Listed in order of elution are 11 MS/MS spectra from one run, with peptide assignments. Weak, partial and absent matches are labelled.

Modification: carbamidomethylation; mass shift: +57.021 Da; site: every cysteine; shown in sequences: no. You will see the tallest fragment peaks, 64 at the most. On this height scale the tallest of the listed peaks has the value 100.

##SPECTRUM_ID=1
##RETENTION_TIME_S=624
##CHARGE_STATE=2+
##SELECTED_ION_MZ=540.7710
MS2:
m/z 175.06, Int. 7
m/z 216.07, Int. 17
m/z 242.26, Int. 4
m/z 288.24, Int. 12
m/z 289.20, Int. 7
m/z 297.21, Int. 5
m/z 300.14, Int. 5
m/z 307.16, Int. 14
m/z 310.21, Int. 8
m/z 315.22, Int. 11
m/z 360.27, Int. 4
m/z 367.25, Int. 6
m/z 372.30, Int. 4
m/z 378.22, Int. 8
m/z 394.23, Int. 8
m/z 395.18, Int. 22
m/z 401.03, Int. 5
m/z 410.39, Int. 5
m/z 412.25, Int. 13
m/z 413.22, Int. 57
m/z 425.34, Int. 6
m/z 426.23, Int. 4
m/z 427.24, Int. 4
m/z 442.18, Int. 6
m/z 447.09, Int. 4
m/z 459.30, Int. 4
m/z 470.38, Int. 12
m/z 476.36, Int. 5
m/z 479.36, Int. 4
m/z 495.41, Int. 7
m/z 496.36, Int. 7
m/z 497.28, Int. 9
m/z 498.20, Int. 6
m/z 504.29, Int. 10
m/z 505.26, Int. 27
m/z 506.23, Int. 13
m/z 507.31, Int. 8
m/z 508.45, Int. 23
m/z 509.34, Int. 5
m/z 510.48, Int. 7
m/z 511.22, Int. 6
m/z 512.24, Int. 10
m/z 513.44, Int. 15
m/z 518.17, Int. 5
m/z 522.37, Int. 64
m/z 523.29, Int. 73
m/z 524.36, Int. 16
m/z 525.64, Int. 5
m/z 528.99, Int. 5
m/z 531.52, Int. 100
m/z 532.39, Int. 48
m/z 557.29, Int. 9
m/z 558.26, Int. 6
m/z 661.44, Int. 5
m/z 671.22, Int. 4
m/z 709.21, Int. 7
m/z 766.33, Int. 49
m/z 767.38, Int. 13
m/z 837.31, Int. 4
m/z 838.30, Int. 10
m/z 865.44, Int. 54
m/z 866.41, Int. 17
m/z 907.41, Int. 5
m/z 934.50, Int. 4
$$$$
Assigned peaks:
- 531.52: parent-18(2+)
- 865.44: y8
- 766.33: y7
- 216.07: b2
- 866.41: y8 M+1
- 767.38: y7 M+1
- 315.22: b3
- 504.29: y4-17
- 497.28: y9(2+)
- 709.21: y6
- 442.18: b5-17
- 297.21: b3-18
- 671.22: b7-18
- 934.50: b9
- 372.30: b4
- 459.30: b5
Putative peptide: SKVGSTENMK
Probability: 99%
Theoretical neutral mass: 1079.5281 Da
Precursor error: -0.6 ppm
Matched intensity: 34%
Backbone bonds with an ion: 6 of 9
Organism: Rattus norvegicus

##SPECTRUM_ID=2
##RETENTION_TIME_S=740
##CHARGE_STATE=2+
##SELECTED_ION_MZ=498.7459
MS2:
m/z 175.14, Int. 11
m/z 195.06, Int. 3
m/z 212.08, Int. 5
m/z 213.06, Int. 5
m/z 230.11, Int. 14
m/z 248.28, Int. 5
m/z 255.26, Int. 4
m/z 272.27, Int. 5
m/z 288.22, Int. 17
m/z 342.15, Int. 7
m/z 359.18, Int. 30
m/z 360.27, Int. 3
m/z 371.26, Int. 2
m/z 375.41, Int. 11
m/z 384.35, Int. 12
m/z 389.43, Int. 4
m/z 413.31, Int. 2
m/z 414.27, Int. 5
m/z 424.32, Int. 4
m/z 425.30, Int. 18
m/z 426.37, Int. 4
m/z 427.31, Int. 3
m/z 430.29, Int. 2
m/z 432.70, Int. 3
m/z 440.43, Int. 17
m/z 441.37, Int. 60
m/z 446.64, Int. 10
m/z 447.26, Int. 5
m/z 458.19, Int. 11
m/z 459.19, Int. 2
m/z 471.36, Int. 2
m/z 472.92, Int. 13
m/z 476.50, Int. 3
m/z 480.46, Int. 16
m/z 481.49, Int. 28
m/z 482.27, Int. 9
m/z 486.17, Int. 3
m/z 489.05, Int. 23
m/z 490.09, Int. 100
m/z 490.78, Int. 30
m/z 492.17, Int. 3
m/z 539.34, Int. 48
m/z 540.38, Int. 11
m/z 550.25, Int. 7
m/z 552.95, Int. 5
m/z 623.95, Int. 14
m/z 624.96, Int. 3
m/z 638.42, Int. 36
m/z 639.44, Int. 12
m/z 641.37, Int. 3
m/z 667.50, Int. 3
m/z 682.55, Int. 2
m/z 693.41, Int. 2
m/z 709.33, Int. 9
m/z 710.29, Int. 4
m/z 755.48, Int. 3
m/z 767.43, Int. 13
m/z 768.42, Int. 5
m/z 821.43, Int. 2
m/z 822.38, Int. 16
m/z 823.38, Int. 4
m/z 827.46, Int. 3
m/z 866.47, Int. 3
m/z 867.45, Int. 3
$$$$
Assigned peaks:
- 490.09: parent-18(2+)
- 441.37: y7(2+)
- 539.34: y4
- 638.42: y5
- 359.18: b3
- 425.30: y3
- 288.22: y2
- 822.38: b7
- 230.11: b2
- 767.43: y6
- 639.44: y5 M+1
- 384.35: y6(2+)
- 458.19: b4
- 175.14: y1
- 540.38: y4 M+1
- 375.41: y6-18(2+)
- 709.33: b6
- 342.15: b3-17
- 212.08: b2-18
- 768.42: y6 M+1
- 823.38: b7 M+1
- 710.29: b6 M+1
- 426.37: y3 M+1
- 360.27: b3 M+1
- 459.19: b4 M+1
Putative peptide: DNEVNHIR
Probability: 99%
Theoretical neutral mass: 995.4785 Da
Precursor error: -1.2 ppm
Matched intensity: 64%
Backbone bonds with an ion: 7 of 7
Organism: Rattus norvegicus

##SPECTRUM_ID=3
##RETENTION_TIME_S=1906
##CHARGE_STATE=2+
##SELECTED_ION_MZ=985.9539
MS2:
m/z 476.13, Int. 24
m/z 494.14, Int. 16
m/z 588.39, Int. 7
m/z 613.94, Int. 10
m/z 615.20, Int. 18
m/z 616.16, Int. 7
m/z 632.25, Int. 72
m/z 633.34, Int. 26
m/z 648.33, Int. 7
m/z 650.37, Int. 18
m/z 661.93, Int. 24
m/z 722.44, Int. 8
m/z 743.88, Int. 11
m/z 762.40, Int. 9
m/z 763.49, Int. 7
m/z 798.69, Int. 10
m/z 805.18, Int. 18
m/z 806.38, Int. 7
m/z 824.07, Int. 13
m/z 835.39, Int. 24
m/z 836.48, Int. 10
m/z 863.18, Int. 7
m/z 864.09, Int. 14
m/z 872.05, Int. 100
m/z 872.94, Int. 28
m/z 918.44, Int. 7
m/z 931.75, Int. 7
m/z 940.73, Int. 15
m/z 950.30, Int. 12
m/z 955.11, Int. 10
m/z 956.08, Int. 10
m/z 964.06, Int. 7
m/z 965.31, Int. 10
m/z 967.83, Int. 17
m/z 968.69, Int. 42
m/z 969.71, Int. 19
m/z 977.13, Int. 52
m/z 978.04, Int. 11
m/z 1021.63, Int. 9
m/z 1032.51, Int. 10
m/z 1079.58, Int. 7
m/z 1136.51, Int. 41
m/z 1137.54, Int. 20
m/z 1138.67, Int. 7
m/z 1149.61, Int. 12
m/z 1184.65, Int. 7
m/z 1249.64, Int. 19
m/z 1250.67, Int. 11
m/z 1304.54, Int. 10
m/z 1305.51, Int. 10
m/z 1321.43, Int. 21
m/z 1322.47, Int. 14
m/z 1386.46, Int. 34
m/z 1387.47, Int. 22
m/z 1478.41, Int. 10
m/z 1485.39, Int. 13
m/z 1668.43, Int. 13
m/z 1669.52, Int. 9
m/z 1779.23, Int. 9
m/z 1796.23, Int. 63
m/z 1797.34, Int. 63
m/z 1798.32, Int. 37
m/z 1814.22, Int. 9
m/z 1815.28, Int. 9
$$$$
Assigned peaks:
- 872.05: y15(2+)
- 977.13: parent-18(2+)
- 661.93: y11(2+)
- 476.13: y4-18
- 1321.43: b12
- 650.37: y5
- 494.14: y4
- 1149.61: b10
- 798.69: y14(2+)
- 1305.51: y11-17
- 1304.54: b12-17 or y11-18
- 918.44: y8-17
Putative peptide: VEFSGECLNLGDRGFDR
Probability: 90%
Theoretical neutral mass: 1969.8952 Da
Precursor error: -1.0 ppm
Matched intensity: 25%
Backbone bonds with an ion: 6 of 16
Organism: Rattus norvegicus

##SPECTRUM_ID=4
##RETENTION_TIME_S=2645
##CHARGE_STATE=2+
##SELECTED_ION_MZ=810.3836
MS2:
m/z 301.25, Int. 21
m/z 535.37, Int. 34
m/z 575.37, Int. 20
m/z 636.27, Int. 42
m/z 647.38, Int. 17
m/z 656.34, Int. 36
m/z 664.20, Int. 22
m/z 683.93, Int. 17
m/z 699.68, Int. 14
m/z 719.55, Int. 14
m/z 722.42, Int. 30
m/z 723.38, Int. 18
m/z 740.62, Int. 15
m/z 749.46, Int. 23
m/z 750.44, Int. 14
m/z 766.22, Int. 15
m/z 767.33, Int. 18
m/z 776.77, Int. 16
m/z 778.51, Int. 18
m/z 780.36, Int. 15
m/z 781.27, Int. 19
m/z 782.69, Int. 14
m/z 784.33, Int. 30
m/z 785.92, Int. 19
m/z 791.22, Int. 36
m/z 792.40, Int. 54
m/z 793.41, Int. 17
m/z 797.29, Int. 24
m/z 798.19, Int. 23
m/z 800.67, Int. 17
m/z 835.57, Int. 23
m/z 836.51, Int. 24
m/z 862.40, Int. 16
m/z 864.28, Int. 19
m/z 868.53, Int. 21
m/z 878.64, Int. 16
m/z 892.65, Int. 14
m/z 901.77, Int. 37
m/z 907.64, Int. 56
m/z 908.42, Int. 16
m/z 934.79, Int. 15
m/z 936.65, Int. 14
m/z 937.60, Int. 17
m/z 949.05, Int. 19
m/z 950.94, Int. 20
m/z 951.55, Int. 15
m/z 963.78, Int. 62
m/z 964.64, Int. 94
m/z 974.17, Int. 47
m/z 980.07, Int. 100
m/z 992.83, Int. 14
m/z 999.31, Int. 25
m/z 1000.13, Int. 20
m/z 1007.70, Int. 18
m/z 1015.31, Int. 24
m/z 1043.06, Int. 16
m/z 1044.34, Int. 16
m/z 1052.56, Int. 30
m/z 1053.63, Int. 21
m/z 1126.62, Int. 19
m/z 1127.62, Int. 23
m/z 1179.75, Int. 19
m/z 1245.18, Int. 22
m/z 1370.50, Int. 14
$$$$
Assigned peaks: -
Putative peptide: none found

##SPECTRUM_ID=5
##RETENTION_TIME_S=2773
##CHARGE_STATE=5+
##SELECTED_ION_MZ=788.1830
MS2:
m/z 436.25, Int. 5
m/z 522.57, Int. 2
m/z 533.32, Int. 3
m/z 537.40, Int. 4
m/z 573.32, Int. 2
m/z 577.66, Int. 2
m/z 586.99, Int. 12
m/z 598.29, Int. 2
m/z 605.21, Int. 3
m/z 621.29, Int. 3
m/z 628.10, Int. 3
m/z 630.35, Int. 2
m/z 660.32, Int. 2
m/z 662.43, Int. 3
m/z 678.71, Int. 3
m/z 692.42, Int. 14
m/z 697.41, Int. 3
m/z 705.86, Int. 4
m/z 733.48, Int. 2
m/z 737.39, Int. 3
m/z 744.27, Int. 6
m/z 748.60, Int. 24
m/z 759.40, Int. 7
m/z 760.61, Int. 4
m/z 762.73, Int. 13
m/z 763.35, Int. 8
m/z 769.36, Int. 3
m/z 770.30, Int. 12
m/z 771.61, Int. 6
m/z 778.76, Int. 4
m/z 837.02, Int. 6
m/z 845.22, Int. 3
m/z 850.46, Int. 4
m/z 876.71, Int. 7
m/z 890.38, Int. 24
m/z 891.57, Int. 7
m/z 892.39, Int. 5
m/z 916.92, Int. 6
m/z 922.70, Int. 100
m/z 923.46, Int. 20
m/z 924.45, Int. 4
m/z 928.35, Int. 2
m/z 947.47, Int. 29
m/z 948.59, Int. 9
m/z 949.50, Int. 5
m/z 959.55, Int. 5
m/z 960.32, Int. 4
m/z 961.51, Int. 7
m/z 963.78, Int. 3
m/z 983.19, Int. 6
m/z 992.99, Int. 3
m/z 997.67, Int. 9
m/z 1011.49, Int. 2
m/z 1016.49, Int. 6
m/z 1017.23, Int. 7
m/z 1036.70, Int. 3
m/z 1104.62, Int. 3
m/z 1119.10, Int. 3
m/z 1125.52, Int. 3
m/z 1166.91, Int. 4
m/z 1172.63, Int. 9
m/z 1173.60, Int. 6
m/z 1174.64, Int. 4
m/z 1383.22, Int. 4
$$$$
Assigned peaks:
- 922.70: y24(3+)
- 947.47: b9
- 890.38: b8
- 770.30: y20(3+)
- 586.99: b11(2+)
- 1172.63: b11
- 997.67: y26(3+)
- 948.59: b9 M+1
- 759.40: b7
- 891.57: b8 M+1
- 1173.60: b11 M+1
- 436.25: b4
- 1383.22: y24(2+)
- 1119.10: y19(2+)
- 733.48: y7
- 630.35: b6
Putative peptide: VQHAPPEMGPQPCAEASWQFFMSDKPLHLSVSLSK
Probability: 99%
Theoretical neutral mass: 3935.8797 Da
Precursor error: -0.3 ppm
Matched intensity: 49%
Backbone bonds with an ion: 9 of 34
Organism: Rattus norvegicus

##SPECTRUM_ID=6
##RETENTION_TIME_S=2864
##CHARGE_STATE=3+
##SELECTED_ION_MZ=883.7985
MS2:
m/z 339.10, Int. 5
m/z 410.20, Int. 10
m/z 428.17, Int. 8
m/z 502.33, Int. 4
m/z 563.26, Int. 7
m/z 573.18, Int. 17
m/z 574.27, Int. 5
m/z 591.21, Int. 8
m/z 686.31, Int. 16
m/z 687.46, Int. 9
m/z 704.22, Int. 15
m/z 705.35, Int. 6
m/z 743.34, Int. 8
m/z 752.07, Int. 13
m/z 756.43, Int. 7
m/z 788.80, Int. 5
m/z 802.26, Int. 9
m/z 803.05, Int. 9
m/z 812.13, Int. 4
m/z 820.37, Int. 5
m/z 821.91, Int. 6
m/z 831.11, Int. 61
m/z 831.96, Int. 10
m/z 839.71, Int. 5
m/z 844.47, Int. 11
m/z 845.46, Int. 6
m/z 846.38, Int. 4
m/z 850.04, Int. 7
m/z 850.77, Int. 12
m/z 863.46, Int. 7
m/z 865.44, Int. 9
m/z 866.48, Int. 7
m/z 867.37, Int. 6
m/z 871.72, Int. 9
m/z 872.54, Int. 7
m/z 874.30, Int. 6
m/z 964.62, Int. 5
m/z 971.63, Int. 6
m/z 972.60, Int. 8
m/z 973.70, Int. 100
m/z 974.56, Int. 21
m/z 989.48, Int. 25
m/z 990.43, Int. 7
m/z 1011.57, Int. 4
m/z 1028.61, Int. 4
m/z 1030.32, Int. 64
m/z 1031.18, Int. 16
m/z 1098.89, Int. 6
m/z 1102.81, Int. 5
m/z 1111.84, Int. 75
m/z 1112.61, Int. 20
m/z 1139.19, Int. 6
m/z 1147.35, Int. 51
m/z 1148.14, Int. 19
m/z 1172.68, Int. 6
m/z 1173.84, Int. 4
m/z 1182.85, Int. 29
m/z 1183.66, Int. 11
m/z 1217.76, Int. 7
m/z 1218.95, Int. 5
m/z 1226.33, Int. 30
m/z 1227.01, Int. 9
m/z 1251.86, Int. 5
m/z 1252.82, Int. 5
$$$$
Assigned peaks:
- 973.70: y19(2+)
- 1111.84: y21(2+)
- 1030.32: y20(2+)
- 831.11: y17(2+)
- 1147.35: b11 or y22(2+)
- 1226.33: y24(2+)
- 1182.85: y23(2+)
- 989.48: b9
- 573.18: b6-18
- 686.31: y6
- 704.22: b7
- 752.07: y15(2+)
- 844.47: y8
- 410.20: b5-18
- 802.26: y16(2+)
- 743.34: y7
- 428.17: b5
- 591.21: b6
- 972.60: y9
- 990.43: b9 M+1
- 1139.19: b23(2+)
- 845.46: y8 M+1
- 705.35: b7 M+1
- 1172.68: y11
- 339.10: b4-18
- 574.27: b6-18 M+1
- 1173.84: y11 M+1
- 502.33: y4
Putative peptide: TPSAAYLWVGTGASDAEKTGALELLK
Probability: 99%
Theoretical neutral mass: 2648.3697 Da
Precursor error: +1.5 ppm
Matched intensity: 68%
Backbone bonds with an ion: 15 of 25
Organism: Rattus norvegicus

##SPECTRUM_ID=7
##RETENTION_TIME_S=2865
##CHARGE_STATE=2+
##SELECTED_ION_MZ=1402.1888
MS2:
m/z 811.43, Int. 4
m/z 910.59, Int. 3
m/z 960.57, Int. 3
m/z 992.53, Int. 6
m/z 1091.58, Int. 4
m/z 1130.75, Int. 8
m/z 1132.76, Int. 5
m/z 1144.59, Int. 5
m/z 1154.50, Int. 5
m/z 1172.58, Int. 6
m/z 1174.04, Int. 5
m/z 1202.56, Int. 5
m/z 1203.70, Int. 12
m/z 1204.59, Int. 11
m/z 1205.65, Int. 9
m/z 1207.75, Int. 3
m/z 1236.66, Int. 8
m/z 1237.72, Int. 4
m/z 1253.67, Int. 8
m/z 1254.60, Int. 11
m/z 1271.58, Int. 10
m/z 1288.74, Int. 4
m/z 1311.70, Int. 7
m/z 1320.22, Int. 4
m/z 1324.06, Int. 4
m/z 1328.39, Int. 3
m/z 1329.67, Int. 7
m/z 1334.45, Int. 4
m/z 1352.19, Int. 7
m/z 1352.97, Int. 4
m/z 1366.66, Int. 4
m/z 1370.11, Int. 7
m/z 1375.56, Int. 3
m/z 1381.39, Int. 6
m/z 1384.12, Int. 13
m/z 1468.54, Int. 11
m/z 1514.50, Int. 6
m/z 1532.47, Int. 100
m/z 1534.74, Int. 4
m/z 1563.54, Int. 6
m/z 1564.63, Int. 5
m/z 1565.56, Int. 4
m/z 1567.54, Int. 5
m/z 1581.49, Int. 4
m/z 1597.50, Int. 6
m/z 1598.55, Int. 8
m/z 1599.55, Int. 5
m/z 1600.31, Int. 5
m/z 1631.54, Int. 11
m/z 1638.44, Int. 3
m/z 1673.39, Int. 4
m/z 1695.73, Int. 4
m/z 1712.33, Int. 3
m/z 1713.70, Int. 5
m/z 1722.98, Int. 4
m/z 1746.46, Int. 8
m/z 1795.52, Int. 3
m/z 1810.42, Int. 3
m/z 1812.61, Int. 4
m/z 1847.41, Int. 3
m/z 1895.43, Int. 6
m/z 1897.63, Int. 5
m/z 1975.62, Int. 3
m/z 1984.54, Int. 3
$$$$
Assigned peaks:
- 1532.47: y14
- 1631.54: y15
- 1254.60: b12-17
- 1271.58: b12
- 1130.75: y10
- 1172.58: b11
- 1174.04: y21(2+)
- 1154.50: b11-18
- 1713.70: b17-17
- 811.43: b8-17
Putative peptide: QLAGSELEQTDVPM[Oxidation]GTGLDDVLETIR
Probability: 90%
Theoretical neutral mass: 2802.3593 Da
Precursor error: +1.3 ppm
Matched intensity: 37%
Backbone bonds with an ion: 4 of 25

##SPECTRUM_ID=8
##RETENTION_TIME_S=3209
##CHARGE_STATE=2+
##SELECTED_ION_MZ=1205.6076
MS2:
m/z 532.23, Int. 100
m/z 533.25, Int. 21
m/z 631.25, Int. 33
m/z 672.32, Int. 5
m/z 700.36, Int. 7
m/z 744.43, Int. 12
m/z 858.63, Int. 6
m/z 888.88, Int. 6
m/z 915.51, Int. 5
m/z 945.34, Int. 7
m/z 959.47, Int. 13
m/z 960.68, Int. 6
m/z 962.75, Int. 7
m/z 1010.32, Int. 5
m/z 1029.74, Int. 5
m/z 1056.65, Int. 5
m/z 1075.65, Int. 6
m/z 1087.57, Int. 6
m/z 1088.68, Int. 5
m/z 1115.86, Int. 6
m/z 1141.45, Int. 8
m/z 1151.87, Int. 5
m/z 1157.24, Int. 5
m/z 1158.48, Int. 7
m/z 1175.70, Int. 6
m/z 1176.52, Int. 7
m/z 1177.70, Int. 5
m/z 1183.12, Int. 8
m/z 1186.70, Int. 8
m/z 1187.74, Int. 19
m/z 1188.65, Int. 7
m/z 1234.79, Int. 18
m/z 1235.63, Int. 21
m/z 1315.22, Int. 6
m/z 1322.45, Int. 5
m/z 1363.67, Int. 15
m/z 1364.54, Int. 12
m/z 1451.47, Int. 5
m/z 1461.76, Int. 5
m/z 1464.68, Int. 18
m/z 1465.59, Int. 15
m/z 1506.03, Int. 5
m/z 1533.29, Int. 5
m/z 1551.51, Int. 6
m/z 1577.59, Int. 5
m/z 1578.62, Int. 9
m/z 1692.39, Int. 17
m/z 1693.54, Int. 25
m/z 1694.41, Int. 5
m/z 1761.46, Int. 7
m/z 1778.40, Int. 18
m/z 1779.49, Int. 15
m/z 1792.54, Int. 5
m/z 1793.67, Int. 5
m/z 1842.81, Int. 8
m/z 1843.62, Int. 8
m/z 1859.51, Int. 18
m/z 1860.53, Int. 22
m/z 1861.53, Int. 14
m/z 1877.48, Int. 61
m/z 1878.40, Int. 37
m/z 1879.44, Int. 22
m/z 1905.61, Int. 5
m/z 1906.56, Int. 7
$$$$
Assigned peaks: -
Putative peptide: none found

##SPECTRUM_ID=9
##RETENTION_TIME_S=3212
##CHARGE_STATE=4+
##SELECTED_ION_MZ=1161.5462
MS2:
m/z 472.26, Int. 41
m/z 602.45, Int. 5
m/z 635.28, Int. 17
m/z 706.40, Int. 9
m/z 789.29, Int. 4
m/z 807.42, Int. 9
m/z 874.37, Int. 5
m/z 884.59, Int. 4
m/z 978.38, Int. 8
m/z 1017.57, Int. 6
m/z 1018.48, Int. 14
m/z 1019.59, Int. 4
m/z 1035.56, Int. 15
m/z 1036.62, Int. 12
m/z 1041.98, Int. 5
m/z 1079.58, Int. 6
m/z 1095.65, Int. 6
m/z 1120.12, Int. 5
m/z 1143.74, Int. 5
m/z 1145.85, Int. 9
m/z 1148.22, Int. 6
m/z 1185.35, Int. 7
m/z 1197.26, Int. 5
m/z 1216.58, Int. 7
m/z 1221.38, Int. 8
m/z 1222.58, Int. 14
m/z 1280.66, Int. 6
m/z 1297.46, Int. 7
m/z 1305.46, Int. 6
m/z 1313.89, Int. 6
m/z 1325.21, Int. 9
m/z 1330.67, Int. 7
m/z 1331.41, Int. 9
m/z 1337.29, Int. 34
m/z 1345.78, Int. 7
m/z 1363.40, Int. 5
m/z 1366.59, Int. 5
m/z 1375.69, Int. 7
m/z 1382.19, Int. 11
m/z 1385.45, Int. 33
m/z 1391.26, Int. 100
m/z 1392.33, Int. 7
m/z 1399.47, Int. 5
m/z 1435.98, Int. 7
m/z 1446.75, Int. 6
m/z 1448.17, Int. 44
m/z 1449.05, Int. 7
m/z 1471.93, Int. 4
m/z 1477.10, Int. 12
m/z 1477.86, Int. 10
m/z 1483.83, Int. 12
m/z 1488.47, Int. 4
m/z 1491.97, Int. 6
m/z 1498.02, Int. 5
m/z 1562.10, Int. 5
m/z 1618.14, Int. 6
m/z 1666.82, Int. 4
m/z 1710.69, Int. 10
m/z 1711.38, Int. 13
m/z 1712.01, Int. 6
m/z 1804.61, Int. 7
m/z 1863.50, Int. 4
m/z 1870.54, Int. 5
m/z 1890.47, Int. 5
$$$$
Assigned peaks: -
Putative peptide: not identified

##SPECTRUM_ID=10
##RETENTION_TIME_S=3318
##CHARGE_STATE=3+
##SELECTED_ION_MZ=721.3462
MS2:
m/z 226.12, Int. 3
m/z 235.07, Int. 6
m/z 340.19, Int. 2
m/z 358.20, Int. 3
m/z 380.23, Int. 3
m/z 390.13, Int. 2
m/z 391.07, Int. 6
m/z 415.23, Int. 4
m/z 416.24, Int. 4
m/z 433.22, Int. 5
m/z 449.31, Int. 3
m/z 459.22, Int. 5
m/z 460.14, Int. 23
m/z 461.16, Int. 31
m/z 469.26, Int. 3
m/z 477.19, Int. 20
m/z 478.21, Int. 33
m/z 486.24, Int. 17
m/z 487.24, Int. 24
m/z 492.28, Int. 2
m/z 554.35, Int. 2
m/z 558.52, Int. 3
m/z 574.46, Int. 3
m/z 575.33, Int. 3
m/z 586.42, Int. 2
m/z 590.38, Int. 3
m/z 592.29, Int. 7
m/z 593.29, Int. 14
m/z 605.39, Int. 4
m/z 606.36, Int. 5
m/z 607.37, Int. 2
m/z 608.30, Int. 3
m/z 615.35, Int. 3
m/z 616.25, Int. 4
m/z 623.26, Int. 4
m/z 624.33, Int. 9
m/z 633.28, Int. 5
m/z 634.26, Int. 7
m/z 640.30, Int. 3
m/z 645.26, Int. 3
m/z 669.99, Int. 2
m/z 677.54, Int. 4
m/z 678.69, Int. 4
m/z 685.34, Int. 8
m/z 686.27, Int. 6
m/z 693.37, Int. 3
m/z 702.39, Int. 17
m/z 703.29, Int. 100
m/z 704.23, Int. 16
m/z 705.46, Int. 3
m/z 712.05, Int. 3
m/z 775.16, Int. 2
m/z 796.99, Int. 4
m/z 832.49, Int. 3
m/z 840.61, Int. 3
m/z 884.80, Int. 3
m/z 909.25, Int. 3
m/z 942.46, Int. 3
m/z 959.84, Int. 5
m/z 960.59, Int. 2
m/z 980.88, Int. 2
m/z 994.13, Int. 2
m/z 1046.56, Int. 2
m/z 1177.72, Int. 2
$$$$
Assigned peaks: -
Putative peptide: no peptide assigned

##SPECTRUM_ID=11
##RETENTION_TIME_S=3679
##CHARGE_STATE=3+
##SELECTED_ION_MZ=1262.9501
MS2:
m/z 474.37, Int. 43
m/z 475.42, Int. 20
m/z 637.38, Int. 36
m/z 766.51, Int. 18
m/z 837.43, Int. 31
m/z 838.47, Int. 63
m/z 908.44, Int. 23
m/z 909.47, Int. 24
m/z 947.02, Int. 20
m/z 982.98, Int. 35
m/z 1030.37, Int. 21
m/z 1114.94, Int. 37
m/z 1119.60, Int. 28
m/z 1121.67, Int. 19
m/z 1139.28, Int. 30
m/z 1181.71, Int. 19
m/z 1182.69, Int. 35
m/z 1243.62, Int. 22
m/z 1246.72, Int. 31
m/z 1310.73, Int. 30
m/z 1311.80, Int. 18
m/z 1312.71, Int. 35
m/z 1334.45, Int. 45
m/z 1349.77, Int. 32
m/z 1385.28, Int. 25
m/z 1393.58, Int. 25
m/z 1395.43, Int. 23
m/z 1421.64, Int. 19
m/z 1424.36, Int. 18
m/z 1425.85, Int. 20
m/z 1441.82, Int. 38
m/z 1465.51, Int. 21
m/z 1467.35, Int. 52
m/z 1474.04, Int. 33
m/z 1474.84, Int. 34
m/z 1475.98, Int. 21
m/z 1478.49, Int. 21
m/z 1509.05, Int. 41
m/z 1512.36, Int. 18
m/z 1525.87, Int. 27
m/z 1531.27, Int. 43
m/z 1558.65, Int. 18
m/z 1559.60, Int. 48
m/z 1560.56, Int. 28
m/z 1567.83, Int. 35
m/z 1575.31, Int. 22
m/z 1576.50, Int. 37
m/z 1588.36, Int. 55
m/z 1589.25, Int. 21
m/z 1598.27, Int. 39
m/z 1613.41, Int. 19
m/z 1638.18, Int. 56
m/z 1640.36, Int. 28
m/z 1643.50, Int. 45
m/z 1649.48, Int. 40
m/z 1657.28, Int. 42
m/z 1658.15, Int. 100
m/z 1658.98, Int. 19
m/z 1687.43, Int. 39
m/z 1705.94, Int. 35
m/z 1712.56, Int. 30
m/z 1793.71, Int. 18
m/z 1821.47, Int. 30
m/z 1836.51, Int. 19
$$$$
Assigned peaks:
- 474.37: y4
- 1657.28: b30(2+)
- 1114.94: y20(2+)
- 637.38: y5
- 1182.69: b22(2+)
- 1705.94: b31(2+)
- 1474.04: y26(2+)
- 837.43: y7
- 1139.28: b21(2+)
- 1310.73: y11
- 908.44: y8
- 1181.71: y10
- 766.51: y6
- 1311.80: y11 M+1
- 1793.71: y32(2+)
Putative peptide: VTTIVVNIYEDGVRGCDALNSSLECLAAEYPMVK
Probability: 90%
Theoretical neutral mass: 3785.8314 Da
Precursor error: -0.8 ppm
Matched intensity: 22%
Backbone bonds with an ion: 13 of 33
Organism: Rattus norvegicus

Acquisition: Sample from Rattus norvegicus. Retina proteins trypsin-digested, C18 cleanup; nanoLC (bioZen Peptide XB-C18, 15 cm, 100 min gradient) on LTQ Orbitrap Velos Pro, data-dependent acquisition, Orbitrap MS1 at 60,000, ion-trap CID MS/MS; label-free spectral counting. Conditions of this sample: strain: Brown Norway; material: retina. Digestion was done with trypsin. Instrument used: LTQ Orbitrap Velos. Low-resolution MS/MS; allow 0.5 m/z on fragment masses.